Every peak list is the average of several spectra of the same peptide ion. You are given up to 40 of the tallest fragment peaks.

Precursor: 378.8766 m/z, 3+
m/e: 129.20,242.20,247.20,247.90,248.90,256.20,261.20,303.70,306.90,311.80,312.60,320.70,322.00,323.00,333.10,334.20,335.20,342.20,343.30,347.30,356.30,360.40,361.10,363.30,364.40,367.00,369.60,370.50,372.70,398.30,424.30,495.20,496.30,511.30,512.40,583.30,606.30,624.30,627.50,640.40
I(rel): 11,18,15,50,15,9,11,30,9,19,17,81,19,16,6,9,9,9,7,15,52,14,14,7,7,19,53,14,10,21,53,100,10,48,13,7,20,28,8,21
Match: KPATLEAYNK
Reliability: 99%
Not ruled out: none
Intensity explained: 64% | Bond coverage: 5 of 9 | From protein: Probable pyruvate decarboxylase Pdc101 (pdc101, Q92345) | Species: Schizosaccharomyces pombe
Annotated peaks:
247.20: b5-H2O²⁺
256.20: b5²⁺
261.20: y2
311.80: b6-H2O²⁺
320.70: b6²⁺
347.30: b7-H2O²⁺
356.30: b7²⁺
369.60: y6²⁺
398.30: b4
424.30: y3
495.20: y4
496.30: y4 isotope
511.30: b5
512.40: b5 isotope
606.30: y5-H2O
624.30: y5
640.40: b6

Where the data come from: The origin of the sample is Schizosaccharomyces pombe. The method of fragmentation was CID. Fragment tolerance: 0.5 m/z.